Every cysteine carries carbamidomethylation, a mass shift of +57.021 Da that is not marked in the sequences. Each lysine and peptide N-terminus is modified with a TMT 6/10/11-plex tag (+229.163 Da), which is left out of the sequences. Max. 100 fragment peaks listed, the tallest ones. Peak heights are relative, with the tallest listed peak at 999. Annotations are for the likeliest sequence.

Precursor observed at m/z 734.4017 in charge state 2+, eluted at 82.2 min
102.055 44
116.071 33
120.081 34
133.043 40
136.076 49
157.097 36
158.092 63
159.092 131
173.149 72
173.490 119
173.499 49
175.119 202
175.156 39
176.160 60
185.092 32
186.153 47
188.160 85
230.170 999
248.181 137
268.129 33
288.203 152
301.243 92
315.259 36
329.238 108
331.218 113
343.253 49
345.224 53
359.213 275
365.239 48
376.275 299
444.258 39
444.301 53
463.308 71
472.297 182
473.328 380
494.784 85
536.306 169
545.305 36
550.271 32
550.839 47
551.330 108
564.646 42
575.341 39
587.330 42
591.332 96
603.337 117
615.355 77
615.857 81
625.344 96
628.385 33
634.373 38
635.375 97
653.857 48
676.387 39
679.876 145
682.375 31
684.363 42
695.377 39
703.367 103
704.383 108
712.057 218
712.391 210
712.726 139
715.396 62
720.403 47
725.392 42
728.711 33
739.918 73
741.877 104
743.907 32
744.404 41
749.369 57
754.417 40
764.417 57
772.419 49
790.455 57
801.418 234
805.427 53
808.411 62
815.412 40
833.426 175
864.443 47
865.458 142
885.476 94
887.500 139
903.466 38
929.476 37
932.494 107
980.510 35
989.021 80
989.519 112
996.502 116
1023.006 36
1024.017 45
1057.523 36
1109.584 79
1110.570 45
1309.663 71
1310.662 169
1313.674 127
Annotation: 102.055 = Imm-E | 133.043 = Imm-C(cam) | 230.170 = cleaved tag | 331.218 = a1+ | 359.213 = b1+ | 376.275 = y1+ | 444.301 = a2+ | 472.297 = b2+ | 536.306 = y2+ | 575.341 = a3+ | 603.337 = b3+ | 635.375 = y3+ | 676.387 = a4+ | 704.383 = b4+ | 725.392 = precursor-H2O++ | 764.417 = y4+ | 805.427 = a5+ | 815.412 = b5-H2O+ | 833.426 = b5+ | 865.458 = y5+ | 932.494 = b6+ | 996.502 = y6+ | 1109.584 = y7+
Leading candidate: ELMTEVCK
Confidence in the match: 99%
Alternatives: none in contention
Formula: C57[13C]8H112N12[15N]2O19S2 | Bond coverage: 7 of 7 | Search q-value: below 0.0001

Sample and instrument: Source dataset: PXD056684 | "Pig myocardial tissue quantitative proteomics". Derived from Sus scrofa domesticus. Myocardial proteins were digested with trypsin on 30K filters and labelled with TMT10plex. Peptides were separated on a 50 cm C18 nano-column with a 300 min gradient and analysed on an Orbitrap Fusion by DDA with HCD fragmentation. Sample details: strain: Large White; material: myocardial tissue. Proteolytic enzyme: trypsin. Run on Orbitrap Fusion, fragmented with HCD.